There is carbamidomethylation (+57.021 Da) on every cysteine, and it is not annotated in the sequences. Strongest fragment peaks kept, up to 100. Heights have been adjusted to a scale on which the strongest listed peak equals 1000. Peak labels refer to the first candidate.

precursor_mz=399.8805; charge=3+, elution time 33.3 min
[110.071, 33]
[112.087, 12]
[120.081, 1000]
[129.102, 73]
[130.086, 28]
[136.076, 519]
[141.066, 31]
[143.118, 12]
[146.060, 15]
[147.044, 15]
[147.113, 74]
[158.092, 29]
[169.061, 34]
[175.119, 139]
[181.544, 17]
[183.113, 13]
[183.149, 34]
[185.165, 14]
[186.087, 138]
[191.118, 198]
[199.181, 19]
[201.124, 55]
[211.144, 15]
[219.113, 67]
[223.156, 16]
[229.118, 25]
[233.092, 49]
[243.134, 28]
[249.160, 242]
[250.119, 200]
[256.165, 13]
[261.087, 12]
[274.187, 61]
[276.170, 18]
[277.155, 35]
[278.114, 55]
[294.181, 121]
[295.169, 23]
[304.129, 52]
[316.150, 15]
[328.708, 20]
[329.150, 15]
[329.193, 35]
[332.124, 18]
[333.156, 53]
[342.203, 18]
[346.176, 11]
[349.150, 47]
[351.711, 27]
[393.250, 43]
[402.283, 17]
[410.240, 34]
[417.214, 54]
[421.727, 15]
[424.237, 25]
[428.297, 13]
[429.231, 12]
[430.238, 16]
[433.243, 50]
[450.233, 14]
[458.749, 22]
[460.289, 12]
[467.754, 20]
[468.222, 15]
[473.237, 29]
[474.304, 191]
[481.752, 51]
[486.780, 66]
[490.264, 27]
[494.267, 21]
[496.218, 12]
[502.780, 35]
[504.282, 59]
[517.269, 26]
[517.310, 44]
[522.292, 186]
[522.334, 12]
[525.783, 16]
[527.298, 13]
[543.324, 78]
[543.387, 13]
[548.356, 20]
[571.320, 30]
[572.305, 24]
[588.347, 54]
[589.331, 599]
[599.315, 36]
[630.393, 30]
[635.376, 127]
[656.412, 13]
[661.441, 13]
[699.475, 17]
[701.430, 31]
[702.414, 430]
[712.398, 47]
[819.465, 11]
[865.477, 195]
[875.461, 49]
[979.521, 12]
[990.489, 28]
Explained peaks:
175.119 → y1
274.187 → y2
474.304 → y3
589.331 → y4
295.169 → y4^2
702.414 → y5
351.711 → y5^2
865.477 → y6
433.243 → y6^2
979.521 → y7
490.264 → y7^2
525.783 → y8^2
219.113 → b2
333.156 → b3
496.218 → b4
158.092 → y1-NH3
571.320 → y4-H2O
572.305 → y4-NH3
424.237 → y6-H2O^2
481.752 → y7-NH3^2
517.269 → y8-NH3^2
191.118 → a2
468.222 → a4
599.315 → parent^2
186.087 → internal AN
201.124 → internal ID-CO
229.118 → internal ID
249.160 → internal YI-CO
250.119 → internal NY-CO
277.155 → internal YI
278.114 → internal NY
316.150 → internal DK(+72.02)
349.150 → internal ANY
429.231 → internal IDK(+72.02)
112.087 → R-NH3 immonium
120.081 → F immonium
136.076 → Y immonium
Matches:
1. FANYIDK(+72.02)VR, probability 0.70
2. something else, probability 0.30
Measured neutral mass: 1196.620 Da

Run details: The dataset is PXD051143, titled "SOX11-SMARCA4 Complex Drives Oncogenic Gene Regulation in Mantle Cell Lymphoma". The analysed material came from Homo sapiens. Conditions of this sample: strain: JVM2; material: nuclear protein extract; genotype: BioID2 only (control); treatment: doxycycline 0.1 ug/mL and biotin 50 uM; time: 24 h; extract: streptavidin pull-down of biotinylated proteins. Protein cleavage by trypsin. These are HCD spectra acquired on Orbitrap Fusion Lumos.